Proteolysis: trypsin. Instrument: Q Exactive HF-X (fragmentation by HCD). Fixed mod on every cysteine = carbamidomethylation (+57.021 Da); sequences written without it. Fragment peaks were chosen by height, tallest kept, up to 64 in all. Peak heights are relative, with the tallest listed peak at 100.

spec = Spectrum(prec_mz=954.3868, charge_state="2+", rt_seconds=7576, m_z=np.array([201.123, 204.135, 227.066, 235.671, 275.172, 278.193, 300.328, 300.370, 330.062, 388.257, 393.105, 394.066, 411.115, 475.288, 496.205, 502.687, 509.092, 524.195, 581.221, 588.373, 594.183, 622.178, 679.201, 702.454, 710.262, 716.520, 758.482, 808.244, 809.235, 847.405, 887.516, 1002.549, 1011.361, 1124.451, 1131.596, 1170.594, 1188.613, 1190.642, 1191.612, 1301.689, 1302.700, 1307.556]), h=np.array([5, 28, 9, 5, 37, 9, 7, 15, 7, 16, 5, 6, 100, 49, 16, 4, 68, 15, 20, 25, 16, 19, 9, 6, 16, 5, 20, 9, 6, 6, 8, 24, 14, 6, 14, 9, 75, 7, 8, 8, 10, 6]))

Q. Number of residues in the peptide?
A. Residue count: 17.

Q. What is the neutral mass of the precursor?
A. Neutral mass: 1906.759 Da; formula: (m/z − 1.00728) × 2.

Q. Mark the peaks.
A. LS internal (201.123), y2 (204.135), b2-H3PO4 (227.066), y3 (275.172), y4 (388.257), b3-H3PO4 (394.066), y5 (475.288), b4-H3PO4 (509.092), y6 (588.373), b5-H3PO4 (622.178), b6-H3PO4 (679.201), y8 (758.482), b7-H3PO4 (808.244), y9 (887.516), y10 (1002.549), y11 (1131.596), y12-H2O (1170.594), y12 (1188.613), y13 (1301.689), y13 M+1 (1302.700)

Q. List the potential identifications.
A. [Acetyl]-S[Phospho]DS[Phospho]DLGEDEGLLSLAGK (0.99)

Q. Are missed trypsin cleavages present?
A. Zero.

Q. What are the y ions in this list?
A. y2, y3, y4, y5, y6, y8, y9, y10, y11, y12 and y13.

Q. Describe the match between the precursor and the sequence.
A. Referenced to the computed m/z of 954.3816, the error is +5.5 ppm.